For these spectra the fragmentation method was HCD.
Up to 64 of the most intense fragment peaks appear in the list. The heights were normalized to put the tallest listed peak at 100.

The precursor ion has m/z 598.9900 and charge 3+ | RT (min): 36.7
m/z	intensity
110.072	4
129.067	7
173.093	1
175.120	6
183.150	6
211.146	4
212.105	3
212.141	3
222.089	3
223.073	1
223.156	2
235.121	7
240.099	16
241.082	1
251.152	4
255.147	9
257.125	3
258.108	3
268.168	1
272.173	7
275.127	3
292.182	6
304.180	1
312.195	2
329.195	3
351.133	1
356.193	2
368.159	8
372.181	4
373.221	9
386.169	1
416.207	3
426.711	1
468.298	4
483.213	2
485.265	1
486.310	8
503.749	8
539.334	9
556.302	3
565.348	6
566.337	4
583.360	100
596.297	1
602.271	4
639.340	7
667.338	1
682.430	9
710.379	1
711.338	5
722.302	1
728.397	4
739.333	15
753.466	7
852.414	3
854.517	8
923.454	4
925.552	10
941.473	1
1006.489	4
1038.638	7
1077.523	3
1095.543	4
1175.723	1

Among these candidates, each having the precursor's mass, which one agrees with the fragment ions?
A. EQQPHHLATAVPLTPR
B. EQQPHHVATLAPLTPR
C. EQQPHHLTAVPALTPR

Answer: A
Compare the matched b and y ions: 14 for A, 10 for B and 10 for C.

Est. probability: 90%
Peak identities:
110.072	imm(H)
173.093	int(AT)
175.120	y1
183.150	int(PL-CO)
211.146	int(PL)
223.156	int(HL-CO)
235.121	int(PH)
240.099	b2-H2O
241.082	b2-NH3
251.152	int(HL)
255.147	y2-NH3
257.125	int(QQ)
258.108	b2
268.168	int(AVP)
272.173	y2
275.127	int(HH)
292.182	y5++
312.195	int(PLT)
356.193	y3-NH3
368.159	b3-H2O
372.181	int(PHH)
373.221	y3
386.169	b3
426.711	b7-H2O++
468.298	y4-H2O
485.265	int(PHHL)
486.310	y4
556.302	int(PHHLA)
565.348	y5-H2O
566.337	y5-NH3
583.360	y5
602.271	b5-H2O
682.430	y6
739.333	b6-H2O
753.466	y7
852.414	b7-H2O
854.517	y8
923.454	b8-H2O
925.552	y9
941.473	b8
1038.638	y10
1095.543	b10-H2O